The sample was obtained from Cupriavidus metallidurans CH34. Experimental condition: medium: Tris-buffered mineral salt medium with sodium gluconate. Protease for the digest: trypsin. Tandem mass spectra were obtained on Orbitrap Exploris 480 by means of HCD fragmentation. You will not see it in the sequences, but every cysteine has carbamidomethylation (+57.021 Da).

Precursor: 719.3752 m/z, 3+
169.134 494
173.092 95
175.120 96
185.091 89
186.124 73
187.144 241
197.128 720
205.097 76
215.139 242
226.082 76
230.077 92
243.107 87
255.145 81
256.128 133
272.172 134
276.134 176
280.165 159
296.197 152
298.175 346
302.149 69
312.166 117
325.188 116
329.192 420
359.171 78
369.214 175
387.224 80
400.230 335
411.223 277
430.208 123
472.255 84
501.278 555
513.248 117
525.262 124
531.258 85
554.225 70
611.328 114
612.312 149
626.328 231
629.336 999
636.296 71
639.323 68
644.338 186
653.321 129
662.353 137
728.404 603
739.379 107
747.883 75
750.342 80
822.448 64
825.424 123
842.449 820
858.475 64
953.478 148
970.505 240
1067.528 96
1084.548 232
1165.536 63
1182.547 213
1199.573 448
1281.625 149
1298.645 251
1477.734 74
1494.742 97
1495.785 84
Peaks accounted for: internal-TA = 173.092 | y1 = 175.120 | a2 = 187.144 | b2-H2O = 197.128 | internal-FG = 205.097 | b2 = 215.139 | internal-DN = 230.077 | internal-NQ = 243.107 | y2-NH3 = 255.145 | y2 = 272.172 | internal-AFG = 276.134 | internal-PVV = 296.197 | b3-H2O = 298.175 | y3-NH3 = 312.166 | internal-GAPV = 325.188 | y3 = 329.192 | b4-H2O = 369.214 | b4 = 387.224 | y4 = 400.230 | internal-PVVD = 411.223 | y5 = 501.278 | y6-H2O = 611.328 | y6-NH3 = 612.312 | y6 = 629.336 | b7-H2O = 644.338 | internal-PVVDNQ = 653.321 | b7 = 662.353 | y7 = 728.404 | y14-NH3^2+ = 739.379 | y14^2+ = 747.883 | y8-NH3 = 825.424 | y8 = 842.449 | b9 = 858.475 | y9-NH3 = 953.478 | y9 = 970.505 | y10-NH3 = 1067.528 | y10 = 1084.548 | y11-NH3 = 1182.547 | y11 = 1199.573 | y12-NH3 = 1281.625 | y12 = 1298.645 | y14-NH3 = 1477.734
Leading candidate: LTTAFGAPVVDNQNVQTAGPR (prob. 0.99)
Mods: none; Precursor mass error: +0.7 ppm; Share of listed intensity explained: 80%; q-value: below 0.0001; Source protein: catalase (katA, Q1LBL8); Position in protein: 4-24; Species: Cupriavidus metallidurans; Order not shown by the fragments: L1-T2, T3-A4, F5-A7, P8-V9